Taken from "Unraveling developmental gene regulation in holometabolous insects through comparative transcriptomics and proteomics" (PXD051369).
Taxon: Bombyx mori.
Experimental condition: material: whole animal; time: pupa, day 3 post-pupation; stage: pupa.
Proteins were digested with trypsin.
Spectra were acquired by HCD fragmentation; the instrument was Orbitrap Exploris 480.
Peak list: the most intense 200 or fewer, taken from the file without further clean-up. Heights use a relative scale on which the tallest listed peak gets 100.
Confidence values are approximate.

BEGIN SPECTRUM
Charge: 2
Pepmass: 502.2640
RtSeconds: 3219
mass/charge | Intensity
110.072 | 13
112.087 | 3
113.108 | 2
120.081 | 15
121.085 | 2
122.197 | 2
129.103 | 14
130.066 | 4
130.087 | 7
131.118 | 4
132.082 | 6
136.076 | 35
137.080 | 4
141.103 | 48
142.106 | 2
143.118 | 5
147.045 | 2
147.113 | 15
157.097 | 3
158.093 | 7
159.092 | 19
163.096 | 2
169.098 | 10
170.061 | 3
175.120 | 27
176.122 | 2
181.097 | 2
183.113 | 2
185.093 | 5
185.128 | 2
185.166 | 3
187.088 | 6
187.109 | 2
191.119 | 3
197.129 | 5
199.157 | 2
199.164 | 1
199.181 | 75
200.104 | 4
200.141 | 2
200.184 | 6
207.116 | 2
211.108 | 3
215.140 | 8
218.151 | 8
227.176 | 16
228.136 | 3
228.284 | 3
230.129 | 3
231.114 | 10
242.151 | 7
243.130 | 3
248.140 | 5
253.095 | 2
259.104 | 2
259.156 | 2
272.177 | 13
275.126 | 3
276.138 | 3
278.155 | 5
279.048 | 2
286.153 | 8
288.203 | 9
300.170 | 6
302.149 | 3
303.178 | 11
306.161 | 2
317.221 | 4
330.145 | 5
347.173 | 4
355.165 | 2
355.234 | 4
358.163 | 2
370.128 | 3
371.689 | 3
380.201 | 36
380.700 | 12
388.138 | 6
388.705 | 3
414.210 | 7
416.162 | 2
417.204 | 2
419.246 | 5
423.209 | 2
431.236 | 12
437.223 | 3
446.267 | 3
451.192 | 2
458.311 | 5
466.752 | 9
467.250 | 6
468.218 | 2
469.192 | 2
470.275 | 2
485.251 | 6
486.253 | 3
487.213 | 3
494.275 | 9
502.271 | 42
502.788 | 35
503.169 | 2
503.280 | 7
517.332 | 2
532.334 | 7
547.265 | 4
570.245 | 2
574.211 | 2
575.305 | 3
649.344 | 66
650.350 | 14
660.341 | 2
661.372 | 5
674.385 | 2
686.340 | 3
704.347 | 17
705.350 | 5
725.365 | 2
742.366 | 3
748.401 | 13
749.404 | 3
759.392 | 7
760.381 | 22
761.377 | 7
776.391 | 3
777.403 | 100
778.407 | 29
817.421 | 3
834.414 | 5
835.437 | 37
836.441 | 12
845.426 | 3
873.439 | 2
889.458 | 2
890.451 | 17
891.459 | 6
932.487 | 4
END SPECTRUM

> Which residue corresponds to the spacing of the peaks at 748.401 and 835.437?
Between the peaks lies a gap of 87.036, matching serine (S), for which the residue mass is 87.032.

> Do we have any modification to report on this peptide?
No.

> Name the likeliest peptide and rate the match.
1) APSSELIMR (confidence 99%)

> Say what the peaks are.
R-NH3 immonium = 112.087, a2+ = 141.103, a2+ 13C = 142.106, y1-NH3+ = 158.093, b2+ = 169.098, y1+ = 175.120, y1+ 13C = 176.122, a3+ = 228.136, y2+ = 306.161, y3+ = 419.246, y8++ = 466.752, y8++ 13C = 467.250, precursor++ = 502.271, y4+ = 532.334, y5+ = 661.372, y6+ = 748.401, y6+ 13C = 749.404, y7-H2O+ = 817.421, y7+ = 835.437, y7+ 13C = 836.441, y8+ = 932.487

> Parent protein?
2-oxoglutarate dehydrogenase complex component E1 (A0A8R2R975), residues 172 to 180.